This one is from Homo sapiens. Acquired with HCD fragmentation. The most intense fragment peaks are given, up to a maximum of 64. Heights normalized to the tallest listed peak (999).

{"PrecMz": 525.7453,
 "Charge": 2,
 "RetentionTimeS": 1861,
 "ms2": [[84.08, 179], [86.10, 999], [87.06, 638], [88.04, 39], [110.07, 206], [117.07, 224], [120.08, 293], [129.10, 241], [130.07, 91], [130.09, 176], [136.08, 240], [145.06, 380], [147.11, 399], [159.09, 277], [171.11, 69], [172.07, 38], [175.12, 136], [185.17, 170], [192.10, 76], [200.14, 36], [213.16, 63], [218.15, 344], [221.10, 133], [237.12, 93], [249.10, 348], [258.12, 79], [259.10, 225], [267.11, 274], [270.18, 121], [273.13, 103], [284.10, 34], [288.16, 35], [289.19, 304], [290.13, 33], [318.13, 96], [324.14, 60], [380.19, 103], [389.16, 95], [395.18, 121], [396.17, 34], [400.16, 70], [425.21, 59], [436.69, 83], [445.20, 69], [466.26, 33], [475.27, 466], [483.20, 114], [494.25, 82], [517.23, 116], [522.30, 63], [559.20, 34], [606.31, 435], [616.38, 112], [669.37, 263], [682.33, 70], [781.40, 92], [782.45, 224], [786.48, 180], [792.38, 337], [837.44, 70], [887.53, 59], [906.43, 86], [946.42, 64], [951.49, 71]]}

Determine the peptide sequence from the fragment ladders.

The precursor ion (m/z 525.7453, charge 2+) has a neutral mass of 1049.476 Da.

Beginning at water plus a proton (19.018), read the y ions from the C-terminus:
y1 147.11: +128.09 = K
y2 218.15: +71.04 = A
y3 289.19: +71.04 = A
y4 475.27: +186.08 = W
y5 606.31: +131.04 = M
y6 792.38: +186.07 = W
y7 906.43: +114.05 = N
What remains between the final y ion and the whole peptide (MH+)? 144.05 = a gap that fits G + S (order open)

We read the b series from the N-terminus, starting from a proton (1.007):
b2 145.06: +144.05 = a gap that fits G + S (order open)
b3 259.10: +114.04 = N

The steps fix (144.05 Da)NWMWAAK, where a mass stands for residues that they leave open.

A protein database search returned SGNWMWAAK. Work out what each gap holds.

SG weighs 144.053, for the gap of 144.05.
Peptide mass: 1049.475 Da (calculated).

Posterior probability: 0.99
Fragment matches:
y1 147.11
y2 218.15
y3 289.19
y4 475.27
y5 606.31
y6 792.38
y7 906.43
b2 145.06
b3 259.10
y1-18 129.10
y1-17 130.09
y2-18 200.14
y7-17(2+) 445.20
y8-17 946.42
b5-17 559.20
a2 117.07
parent-17(2+) 517.23
internal MWA 389.16
immonium K-17 84.08
immonium N 87.06
immonium W 159.09